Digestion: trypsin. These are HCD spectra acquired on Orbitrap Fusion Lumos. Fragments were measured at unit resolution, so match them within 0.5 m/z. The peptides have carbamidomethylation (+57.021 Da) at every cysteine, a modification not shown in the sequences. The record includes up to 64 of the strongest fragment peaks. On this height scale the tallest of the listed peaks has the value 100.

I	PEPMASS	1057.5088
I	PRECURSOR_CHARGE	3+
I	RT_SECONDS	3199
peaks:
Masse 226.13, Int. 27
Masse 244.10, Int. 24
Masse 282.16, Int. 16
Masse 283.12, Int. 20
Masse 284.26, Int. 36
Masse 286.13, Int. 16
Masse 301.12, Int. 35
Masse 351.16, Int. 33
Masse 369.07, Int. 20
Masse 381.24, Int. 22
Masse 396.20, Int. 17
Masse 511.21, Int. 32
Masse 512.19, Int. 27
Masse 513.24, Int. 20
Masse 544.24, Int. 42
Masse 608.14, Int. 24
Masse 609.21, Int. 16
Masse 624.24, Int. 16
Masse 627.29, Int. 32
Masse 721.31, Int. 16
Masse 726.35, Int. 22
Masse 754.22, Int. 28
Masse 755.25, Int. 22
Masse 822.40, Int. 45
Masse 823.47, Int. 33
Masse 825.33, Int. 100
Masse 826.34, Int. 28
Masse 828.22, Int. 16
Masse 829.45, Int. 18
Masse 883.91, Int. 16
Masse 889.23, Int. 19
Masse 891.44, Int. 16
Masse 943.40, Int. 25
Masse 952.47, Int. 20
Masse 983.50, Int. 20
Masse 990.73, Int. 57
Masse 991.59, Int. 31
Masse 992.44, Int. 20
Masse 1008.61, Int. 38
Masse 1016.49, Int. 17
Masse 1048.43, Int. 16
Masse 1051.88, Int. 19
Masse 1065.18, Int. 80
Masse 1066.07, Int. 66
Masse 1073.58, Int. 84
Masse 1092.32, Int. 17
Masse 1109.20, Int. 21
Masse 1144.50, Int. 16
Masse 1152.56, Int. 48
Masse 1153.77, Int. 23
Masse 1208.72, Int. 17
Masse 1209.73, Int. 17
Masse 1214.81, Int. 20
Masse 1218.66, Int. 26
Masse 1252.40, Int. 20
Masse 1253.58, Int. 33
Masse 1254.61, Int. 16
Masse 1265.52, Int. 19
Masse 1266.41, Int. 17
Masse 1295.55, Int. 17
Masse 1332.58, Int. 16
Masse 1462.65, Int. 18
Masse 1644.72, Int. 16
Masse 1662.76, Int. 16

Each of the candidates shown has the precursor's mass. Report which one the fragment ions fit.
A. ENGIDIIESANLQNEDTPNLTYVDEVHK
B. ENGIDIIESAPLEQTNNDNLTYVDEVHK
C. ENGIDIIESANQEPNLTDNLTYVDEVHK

Best fit: B
Ion types: b and y; matched: 14 for A, 17 for B and 15 for C.

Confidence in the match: 99%
Identified fragments: b_2-H2O 226.13 | b_2 244.10 | b_3-H2O 283.12 | y_2 284.26 | b_3 301.12 | b_4-H2O 396.20 | b_5-H2O 511.21 | b_6-H2O 624.24 | y_5 627.29 | y_6 726.35 | y_7 889.23 | a_9 943.40 | y_8 990.73 | y_8 iso1 991.59 | y_17^2 1016.49 | precursor-H2O^3 1051.88 | y_18^2 1065.18 | y_20^2 1144.50 | y_21^2 1208.72 | y_22^2 1265.52 | y_11 1332.58 | y_14-NH3 1644.72